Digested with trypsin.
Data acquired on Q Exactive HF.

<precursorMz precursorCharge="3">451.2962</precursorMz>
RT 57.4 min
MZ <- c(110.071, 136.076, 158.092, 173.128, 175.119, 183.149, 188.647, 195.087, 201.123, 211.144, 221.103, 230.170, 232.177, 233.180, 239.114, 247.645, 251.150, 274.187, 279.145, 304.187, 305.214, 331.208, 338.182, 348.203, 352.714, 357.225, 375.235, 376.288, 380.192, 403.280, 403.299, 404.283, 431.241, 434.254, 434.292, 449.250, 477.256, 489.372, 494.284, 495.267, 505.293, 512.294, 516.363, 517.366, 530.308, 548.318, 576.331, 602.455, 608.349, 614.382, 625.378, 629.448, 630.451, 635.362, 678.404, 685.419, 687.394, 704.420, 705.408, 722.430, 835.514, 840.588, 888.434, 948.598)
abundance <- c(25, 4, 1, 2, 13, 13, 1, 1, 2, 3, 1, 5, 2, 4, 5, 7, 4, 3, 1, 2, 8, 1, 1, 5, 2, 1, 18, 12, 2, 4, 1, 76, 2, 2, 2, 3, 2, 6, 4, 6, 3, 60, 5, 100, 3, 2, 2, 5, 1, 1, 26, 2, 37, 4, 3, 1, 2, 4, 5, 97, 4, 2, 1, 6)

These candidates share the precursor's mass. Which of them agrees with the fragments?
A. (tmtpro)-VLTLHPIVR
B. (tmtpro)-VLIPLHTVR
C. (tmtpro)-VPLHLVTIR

Which one? B, (tmtpro)-VLIPLHTVR. Looking at matched b and y ions, we get 6 for A, 12 for B and 3 for C.

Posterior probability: 99%
Fragment assignments: 517.366 (b(2)) | 722.430 (y(6)) | 404.283 (b(1)) | 512.294 (y(4)) | 630.451 (b(3)) | 625.378 (y(5)) | 110.071 (imm(H)) | 375.235 (y(3)) | 183.149 (int. IP-CO) | 175.119 (y(1)) | 376.288 (a(1)) | 305.214 (whole tag) | 247.645 (y(4)-H2O²⁺) | 495.267 (y(4)-NH3) | 489.372 (a(2)) | 948.598 (y(8)) | 705.408 (y(6)-NH3) | 602.455 (a(3)) | 348.203 (int. PLH) | 239.114 (int. HT) | 494.284 (y(4)-H2O) | 835.514 (y(7)) | 251.150 (int. LH) | 704.420 (y(6)-H2O) | 274.187 (y(2)) | 449.250 (int. PLHT) | 211.144 (int. IP) | 840.588 (b(5)) | 173.128 (int. TV-CO) | 352.714 (y(6)-H2O²⁺) | 201.123 (int. TV) | 548.318 (int. PLHTV) | 304.187 (y(5)-H2O²⁺) | 608.349 (y(5)-NH3) | 357.225 (y(3)-H2O) | 338.182 (int. HTV) | 158.092 (y(1)-NH3) | 221.103 (int. HT-H2O)